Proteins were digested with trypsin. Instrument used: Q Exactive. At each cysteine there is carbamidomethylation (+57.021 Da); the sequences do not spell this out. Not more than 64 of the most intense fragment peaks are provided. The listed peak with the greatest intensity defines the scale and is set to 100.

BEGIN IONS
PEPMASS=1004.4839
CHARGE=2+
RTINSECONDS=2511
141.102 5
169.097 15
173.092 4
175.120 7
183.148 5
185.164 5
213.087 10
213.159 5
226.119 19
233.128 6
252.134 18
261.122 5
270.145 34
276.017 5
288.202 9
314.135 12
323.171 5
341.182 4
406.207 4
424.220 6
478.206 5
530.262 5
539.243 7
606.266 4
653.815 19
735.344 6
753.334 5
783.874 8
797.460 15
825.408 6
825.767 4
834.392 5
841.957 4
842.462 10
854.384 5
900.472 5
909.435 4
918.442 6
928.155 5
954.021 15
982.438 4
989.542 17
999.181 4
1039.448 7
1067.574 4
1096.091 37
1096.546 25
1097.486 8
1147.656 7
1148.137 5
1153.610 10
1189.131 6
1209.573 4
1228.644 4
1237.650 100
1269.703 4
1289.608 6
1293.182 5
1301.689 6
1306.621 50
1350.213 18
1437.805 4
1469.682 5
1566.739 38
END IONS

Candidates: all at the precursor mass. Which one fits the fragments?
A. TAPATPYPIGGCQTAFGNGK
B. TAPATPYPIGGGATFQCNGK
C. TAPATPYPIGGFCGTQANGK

TAPATPYPIGGGATFQCNGK, choice B. Matched fragment ions of the b and y series: 14 for A, 17 for B and 14 for C.

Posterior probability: 99%
What each peak is:
* 173.09 = b2
* 252.13 = b3-18
* 270.15 = b3
* 323.17 = b4-18
* 341.18 = b4
* 424.22 = b5-18
* 478.21 = y4
* 530.26 = int(PATPY)
* 606.27 = y5
* 653.82 = y13^2+
* 735.34 = y14^2+
* 753.33 = y6
* 783.87 = y15^2+
* 834.39 = y16^2+
* 854.38 = y7
* 909.44 = y18-18^2+
* 918.44 = y18^2+
* 982.44 = y9
* 1209.57 = y12
* 1306.62 = y13
* 1469.68 = y14
* 1566.74 = y15